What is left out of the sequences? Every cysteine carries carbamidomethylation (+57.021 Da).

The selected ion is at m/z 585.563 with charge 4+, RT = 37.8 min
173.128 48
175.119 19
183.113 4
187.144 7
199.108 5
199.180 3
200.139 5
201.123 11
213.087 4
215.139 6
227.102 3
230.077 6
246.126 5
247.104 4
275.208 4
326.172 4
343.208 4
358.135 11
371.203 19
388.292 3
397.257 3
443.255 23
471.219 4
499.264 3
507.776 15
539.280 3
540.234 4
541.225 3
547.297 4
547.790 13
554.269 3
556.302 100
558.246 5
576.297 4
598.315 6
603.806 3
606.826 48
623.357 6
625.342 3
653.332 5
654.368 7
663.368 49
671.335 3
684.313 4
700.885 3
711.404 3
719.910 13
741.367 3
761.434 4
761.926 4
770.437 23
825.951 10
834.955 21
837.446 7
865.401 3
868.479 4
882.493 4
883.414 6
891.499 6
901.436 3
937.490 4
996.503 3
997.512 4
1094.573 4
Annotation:
- a2, 173.128
- y1, 175.119
- b2-H2O, 183.113
- TL-CO internal, 187.144
- TP internal, 199.108
- b2, 201.123
- TL internal, 215.139
- PE internal, 227.102
- N[Deamidated]N internal, 230.077
- y3, 343.208
- N[Deamidated]NQ internal, 358.135
- y10+++, 371.203
- y8++, 443.255
- LN[Deamidated]NQ internal, 471.219
- y9-NH3++, 499.264
- y9++, 507.776
- b5-NH3, 541.225
- y10-H2O++, 547.297
- y10-NH3++, 547.790
- y10++, 556.302
- y11-NH3++, 598.315
- y11++, 606.826
- b6-H2O, 653.332
- y12-H2O++, 654.368
- y12++, 663.368
- b6, 671.335
- y13++, 719.910
- y14-H2O++, 761.434
- y14-NH3++, 761.926
- y14++, 770.437
- y15-H2O++, 825.951
- y15++, 834.955
- y8-NH3, 868.479
- y16-H2O++, 882.493
- b8-H2O, 883.414
- y16++, 891.499
- b9-H2O, 996.503
- y9-NH3, 997.512
- y10-NH3, 1094.573
Potential peptides:
1. SLN[Deamidated]NQIETLLTPEGSRKNPAR, 0.40
2. SLNN[Deamidated]QIETLLTPEGSRKNPAR, 0.30
3. SLNNQ[Deamidated]IETLLTPEGSRKNPAR, 0.30
These differ only in where the modification sits.
Organism: Homo sapiens

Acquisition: The sample analysed here came from Homo sapiens. Proteins were proteolysed with trypsin. The data were collected using HCD fragmentation.